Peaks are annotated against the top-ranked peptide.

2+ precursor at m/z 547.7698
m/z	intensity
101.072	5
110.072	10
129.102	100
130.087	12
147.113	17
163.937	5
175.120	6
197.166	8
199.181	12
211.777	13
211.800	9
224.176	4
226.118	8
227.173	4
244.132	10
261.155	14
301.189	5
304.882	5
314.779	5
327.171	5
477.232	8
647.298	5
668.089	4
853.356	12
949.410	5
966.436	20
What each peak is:
- y1-18, 129.102
- y1-17, 130.087
- y1, 147.113
- b2-18, 224.176
- y2-17, 244.132
- y2, 261.155
- y4, 477.232
- y7, 853.356
- y8-17, 949.410
- y8, 966.436
Peptide call: KLNMMSENK
Est. probability: 99%
PTMs: none
Elemental formula: C44H79N13O15S2
Calculated mass: 1093.5260 Da
Intensity explained: 65%
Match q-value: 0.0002
Protein match: Uncharacterized protein YsmA (ysmA, P11469)

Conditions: Organism(s): Bacillus subtilis subsp. subtilis str. 168. The digest was prepared with trypsin. Acquired on Q Exactive.